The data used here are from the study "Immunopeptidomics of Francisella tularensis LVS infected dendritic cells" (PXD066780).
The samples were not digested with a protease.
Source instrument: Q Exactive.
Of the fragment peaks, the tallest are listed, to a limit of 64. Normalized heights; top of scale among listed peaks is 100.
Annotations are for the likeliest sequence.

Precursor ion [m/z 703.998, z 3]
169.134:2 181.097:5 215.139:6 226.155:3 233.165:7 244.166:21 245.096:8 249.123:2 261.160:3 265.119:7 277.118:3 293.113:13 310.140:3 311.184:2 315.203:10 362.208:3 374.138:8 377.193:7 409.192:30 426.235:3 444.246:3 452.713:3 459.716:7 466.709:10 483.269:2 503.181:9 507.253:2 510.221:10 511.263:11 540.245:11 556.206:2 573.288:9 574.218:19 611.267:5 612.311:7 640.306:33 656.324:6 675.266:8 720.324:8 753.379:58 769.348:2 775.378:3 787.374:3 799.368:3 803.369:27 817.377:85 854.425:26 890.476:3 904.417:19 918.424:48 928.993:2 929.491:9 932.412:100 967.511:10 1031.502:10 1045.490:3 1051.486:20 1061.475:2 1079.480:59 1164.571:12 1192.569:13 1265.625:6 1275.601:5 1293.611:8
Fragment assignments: y2 +PK = 244.17, y3 +A = 315.20, y4 +E = 444.25, y5 +E = 573.29, y6 +M(+15.99) = 720.32, y7 +P = 817.38, y7++ = 409.19, y8 +T = 918.42, y8++ = 459.72, y9 +L = 1031.50, b3 +GPR = 311.18, b5 +AE = 511.26, b6 +E = 640.31, b7 +Y = 803.37, b8 +E = 932.41, b8++ = 466.71, b9 +F = 1079.48, b9++ = 540.25, b10 +L = 1192.57, b11 +T = 1293.61, b13++ +PM(+15.99) = 769.35, y2-H2O = 226.16, y4-H2O = 426.24, y6-CH4SO = 656.32, y7-CH4SO = 753.38, y7-H2O = 799.37, y7-CH4SO++ = 377.19, y8-CH4SO = 854.43, y9-CH4SO = 967.51, y9-H2O++ = 507.25, b9-H2O = 1061.48, b11-H2O = 1275.60, a5 = 483.27, a6 = 612.31, a7 = 775.38, a8 = 904.42, a9 = 1051.49, a10 = 1164.57, a11 = 1265.63, int. LT = 215.14, int. FL-CO = 233.17, int. PM(+15.99) = 245.10, int. EF-CO = 249.12, int. FL = 261.16, int. EY-CO = 265.12, int. EF = 277.12, int. EY = 293.11, int. FLT = 362.21, int. PM(+15.99)E = 374.14, int. PM(+15.99)EE = 503.18, int. PM(+15.99)EEA = 574.22
Top candidate: GPRAEEYEFLTPM(+15.99)EEAPK
Confidence: high, 99%
PTMs: oxidation on M13
Molecular formula: C93H140N22O32S
Explained intensity: 93%
Protein: Rho GDP-dissociation inhibitor 1 (Arhgdia, Q99PT1)
Position in protein: 150-167
Precursor neutral mass: 2108.972 Da
Residues the ladder does not order: G1-R3, A4-E5, P17-K18